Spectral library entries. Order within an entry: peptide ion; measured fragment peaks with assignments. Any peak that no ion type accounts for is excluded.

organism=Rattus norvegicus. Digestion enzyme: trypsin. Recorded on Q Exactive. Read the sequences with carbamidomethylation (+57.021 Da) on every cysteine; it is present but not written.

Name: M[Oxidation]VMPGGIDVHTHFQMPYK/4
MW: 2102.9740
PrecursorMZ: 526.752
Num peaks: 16
147.113 28 y(1)+
219.116 81 a(2)+
247.111 50 b(2)+
310.175 16 y(2)+
314.154 38 b(3)-CH4SO+
378.151 42 b(3)+
407.228 69 y(3)+
813.393 23 y(6)+
950.451 24 y(7)+
1051.496 31 y(8)+
1188.563 79 y(9)+
1287.619 37 y(10)+
1572.771 18 y(13)+
1611.783 22 y(14)-H2O+
1629.777 81 y(14)+
1726.843 100 y(15)+
Match probability: 0.90
Lower-ranked matches: MVM[Oxidation]PGGIDVHTHFQMPYK (0.05)

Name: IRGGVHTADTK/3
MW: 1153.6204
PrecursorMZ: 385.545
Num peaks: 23
84.081 76 imm K-NH3
86.097 17 imm L/I
101.108 6 imm K
110.072 100 imm H
129.102 64 y(1)-H2O+
130.087 33 y(1)-NH3+
147.113 40 y(1)+
173.092 8 y(3)-H2O++
230.149 13 y(2)-H2O+
231.132 6 y(2)-NH3+
248.160 73 y(2)+
253.165 10 b(2)-NH3+
361.208 24 b(7)++
379.545 6 p-H2O+++
396.728 8 b(8)++
425.177 11 int HTAD
455.309 48 a(5)+
483.304 72 b(5)+
535.271 13 y(5)+
620.359 11 b(6)+
774.437 20 b(8)-H2O+
889.465 82 b(9)-H2O+
907.475 66 b(9)+
Match probability: 0.90

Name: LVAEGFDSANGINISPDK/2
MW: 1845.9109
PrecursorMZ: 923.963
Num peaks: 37
129.102 12 y(1)-H2O+
130.086 6 y(1)-NH3+
147.112 12 y(1)+
171.113 9 int VA
173.092 15 int AE-CO
185.165 86 a(2)+
187.071 4 int EG
201.087 29 int AE
213.159 86 b(2)+
243.111 4 int ANG
258.108 27 int AEG
262.140 13 y(2)+
284.197 31 b(3)+
300.155 8 int VAE
320.126 7 int GFD
341.181 6 y(3)-H2O+
359.193 75 y(3)+
405.176 6 int AEGF
413.243 7 b(4)+
428.214 10 y(4)-H2O+
446.224 100 y(4)+
449.166 4 int EGFD
559.311 10 y(5)+
656.325 6 y(6)-NH3+
673.349 54 y(6)+
786.425 4 y(7)+
843.453 30 y(8)+
957.497 35 y(9)+
1028.544 23 y(10)+
1115.572 47 y(11)+
1213.575 9 y(12)-NH3+
1230.595 72 y(12)+
1377.659 30 y(13)+
1417.669 8 y(14)-NH3+
1434.689 67 y(14)+
1563.727 25 y(15)+
1634.774 45 y(16)+
Match probability: 0.99

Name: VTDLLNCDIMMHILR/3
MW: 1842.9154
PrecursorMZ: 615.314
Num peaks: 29
173.128 46 a(2)+
175.119 24 y(1)+
183.112 17 b(2)-H2O+
199.181 20 int LL-CO
201.123 56 b(2)+
217.081 12 int TD
227.176 10 int LL
228.133 8 int LN
229.118 28 int DL
275.082 9 int NC
276.066 7 int CD
288.203 17 y(2)+
298.140 20 b(3)-H2O+
316.150 26 b(3)+
330.167 18 int TDL
342.202 6 int DLL
390.108 10 int NCD
401.288 14 y(3)+
503.194 9 int LNCD
538.347 32 y(4)+
594.790 11 y(9)++
669.381 32 y(5)+
764.897 5 y(12)++
800.424 75 y(6)+
913.511 35 y(7)+
1028.538 46 y(8)+
1188.562 46 y(9)+
1302.610 100 y(10)+
1415.688 22 y(11)+
Match probability: 0.99

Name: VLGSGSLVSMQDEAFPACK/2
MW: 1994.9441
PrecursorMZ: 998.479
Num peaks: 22
169.096 7 int PA
171.112 3 int LG
185.165 13 a(2)+
213.159 11 b(2)+
258.144 3 int LGS
270.181 3 b(3)+
307.143 25 y(2)+
329.128 9 int PAC
357.215 4 b(4)+
378.180 5 y(3)+
457.221 4 y(4)-H2O+
473.270 4 a(6)+
475.234 100 y(4)+
483.258 8 b(6)-H2O+
501.268 7 b(6)+
596.339 5 b(7)-H2O+
622.301 19 y(5)+
693.339 6 y(6)+
822.379 6 y(7)+
937.394 5 y(8)+
1283.540 32 y(11)+
1382.597 14 y(12)+
Match probability: 0.99